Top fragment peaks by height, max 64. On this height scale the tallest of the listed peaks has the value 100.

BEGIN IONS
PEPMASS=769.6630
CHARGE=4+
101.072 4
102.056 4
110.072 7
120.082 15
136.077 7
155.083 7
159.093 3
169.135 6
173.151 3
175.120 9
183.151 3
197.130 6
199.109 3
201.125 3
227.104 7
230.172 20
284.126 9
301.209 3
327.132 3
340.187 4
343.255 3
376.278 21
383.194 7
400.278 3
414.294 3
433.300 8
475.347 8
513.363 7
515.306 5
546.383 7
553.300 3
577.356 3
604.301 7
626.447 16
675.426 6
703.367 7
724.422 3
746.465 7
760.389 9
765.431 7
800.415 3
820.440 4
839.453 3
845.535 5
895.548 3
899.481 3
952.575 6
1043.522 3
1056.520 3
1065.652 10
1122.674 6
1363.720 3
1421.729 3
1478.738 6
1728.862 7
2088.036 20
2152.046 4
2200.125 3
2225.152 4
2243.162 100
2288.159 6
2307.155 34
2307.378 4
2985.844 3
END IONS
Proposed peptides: {"[TMT6plex]-DQMVGPWQVPVADVAVTTLDYQGK[TMT6plex]": "strong"}
Molecular formula: C133[13C]8H221N31[15N]2O41S
Calculated mass: 3074.6153 Da
Precursor mass error: +2.5 ppm
Intensity explained: 19%
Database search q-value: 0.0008
Protein: Phosphoribosylformylglycinamidine synthase (purL, Q0KBH8)
Location: 694-717
Organism: Cupriavidus necator
Observed mass: 3074.623 Da
Fragment matches: {"imm(Q)": 101.072, "imm(Y)": 136.077, "imm(W)": 159.093, "intact tag": 230.172, "y1": 376.278, "y2": 433.300, "b3": 604.301, "b4": 703.367, "y4": 724.422, "b5": 760.389, "y5": 839.453, "b7": 1043.522}

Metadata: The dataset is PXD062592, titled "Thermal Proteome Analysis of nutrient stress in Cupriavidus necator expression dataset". The origin of the sample is Cupriavidus necator H16. Sample conditions: strain: H16; material: cells. Digestion of the proteins employed trypsin. The experiment used Q Exactive as its mass spectrometer. Fragments with a clear isotope pattern were recalculated as singly charged ions.